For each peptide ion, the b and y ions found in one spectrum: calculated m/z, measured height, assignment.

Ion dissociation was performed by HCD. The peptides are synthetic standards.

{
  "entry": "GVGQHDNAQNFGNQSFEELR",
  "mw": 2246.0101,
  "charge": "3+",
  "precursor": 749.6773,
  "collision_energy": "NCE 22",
  "masses": [157.097, 175.119, 288.203, 342.177, 347.182, 390.175, 417.246, 454.204, 454.727, 479.236, 511.226, 540.259, 546.288, 584.760, 594.263, 613.271, 613.794, 670.292, 670.815, 693.357, 708.306, 734.322, 777.838, 779.343, 780.389, 827.384, 851.372, 907.402, 908.447, 915.893, 953.427, 980.414, 1021.445, 1022.490, 1036.956, 1045.967, 1079.512, 1168.513, 1225.534, 1226.580, 1339.577, 1340.623],
  "heights": [48, 158, 199, 16, 12, 41, 157, 145, 125, 25, 472, 74, 262, 564, 37, 150, 369, 221, 266, 438, 62, 519, 128, 174, 999, 12, 36, 387, 467, 48, 25, 48, 346, 392, 19, 64, 944, 143, 96, 235, 50, 147],
  "ion": ["b2", "y1", "y2", "b4", "y5^2", "b8^2", "y3", "b9^2", "y7^2", "b5", "b10^2", "y9^2", "y4", "b11^2", "b6", "b12^2", "y10^2", "b13^2", "y11^2", "y5", "b7", "b14^2", "b15^2", "b8", "y6", "y14^2", "b16^2", "b9", "y7", "b17^2", "y16^2", "b18^2", "b10", "y8", "b19^2", "y18^2", "y9", "b11", "b12", "y10", "b13", "y11"]
}

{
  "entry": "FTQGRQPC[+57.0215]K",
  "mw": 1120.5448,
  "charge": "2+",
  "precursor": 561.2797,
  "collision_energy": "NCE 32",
  "masses": [147.113, 249.123, 404.196, 437.222, 487.745, 718.363, 745.377, 873.436],
  "heights": [634, 658, 699, 810, 999, 945, 641, 893],
  "ion": ["y1", "b2", "y3", "y7^2", "y8^2", "b6", "y6", "y7"]
}

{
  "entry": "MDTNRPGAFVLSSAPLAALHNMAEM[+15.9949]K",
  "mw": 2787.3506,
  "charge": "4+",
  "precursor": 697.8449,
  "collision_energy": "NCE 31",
  "masses": [147.113, 247.075, 294.148, 348.122, 422.193, 423.191, 438.689, 447.893, 494.228, 495.231, 495.727, 530.749, 545.261, 566.268, 567.288, 601.803, 618.266, 622.810, 645.319, 671.336, 706.855, 724.354, 724.371, 739.311, 750.371, 793.887, 843.378, 848.102, 850.429, 876.370, 886.444, 899.963, 989.454, 990.446, 1060.491, 1089.515, 1131.529, 1202.599, 1341.665],
  "heights": [115, 161, 145, 23, 97, 52, 36, 99, 54, 43, 367, 22, 346, 99, 38, 130, 64, 56, 47, 999, 236, 31, 31, 110, 228, 523, 232, 71, 293, 206, 57, 41, 88, 519, 115, 303, 98, 59, 93],
  "ion": ["y1", "b2", "y2", "b3", "b8^2", "y3", "y7^2", "y12^3", "y4", "y8^2", "b9^2", "y9^2", "b10^2", "y10^2", "y16^3", "b11^2", "b5", "y11^2", "b12^2", "y12^2", "y13^2", "b14^2", "y21^3", "y6", "y14^2", "y15^2", "b8", "y24^3", "y16^2", "y7", "y25^3", "y17^2", "y8", "b9", "y9", "b10", "y10", "b11", "y12"]
}

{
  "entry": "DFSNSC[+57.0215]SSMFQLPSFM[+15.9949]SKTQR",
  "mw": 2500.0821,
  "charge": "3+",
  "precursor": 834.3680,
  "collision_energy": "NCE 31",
  "masses": [175.119, 263.103, 303.178, 350.135, 404.225, 457.232, 464.178, 500.748, 549.274, 551.210, 605.816, 619.352, 669.845, 743.380, 766.388, 808.900, 852.416, 895.932, 913.456, 975.947, 1000.488, 1019.463, 1097.541, 1210.625, 1338.683],
  "heights": [299, 600, 39, 141, 141, 53, 70, 77, 783, 153, 137, 182, 76, 188, 91, 71, 80, 137, 99, 92, 69, 116, 999, 191, 110],
  "ion": ["y1", "b2", "y2", "b3", "y3", "y7^2", "b4", "y8^2", "y9^2", "b5", "y10^2", "y5", "y11^2", "y12^2", "y6", "y13^2", "y14^2", "y15^2", "y7", "y16^2", "y8", "y17^2", "y9", "y10", "y11"]
}

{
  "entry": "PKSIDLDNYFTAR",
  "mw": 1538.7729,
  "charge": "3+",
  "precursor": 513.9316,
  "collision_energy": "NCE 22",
  "masses": [174.106, 175.119, 226.155, 246.156, 247.640, 271.153, 313.187, 327.695, 329.171, 347.204, 385.208, 386.193, 426.271, 442.230, 443.706, 494.272, 500.248, 523.761, 541.298, 557.762, 597.295, 647.819, 654.382, 657.336, 721.867, 769.409, 771.378, 883.452, 886.405, 1046.515],
  "heights": [5, 20, 32, 58, 109, 20, 7, 36, 82, 470, 180, 74, 15, 170, 20, 999, 25, 202, 59, 12, 35, 12, 45, 195, 14, 86, 96, 138, 33, 58],
  "ion": ["y3^2", "y1", "b2", "y2", "y4^2", "b5^2", "b3", "b6^2", "y5^2", "y3", "b7^2", "y6^2", "b4", "b8^2", "y7^2", "y4", "y8^2", "b9^2", "b5", "y9^2", "b10^2", "b11^2", "b6", "y5", "y12^2", "b7", "y6", "b8", "y7", "b9"]
}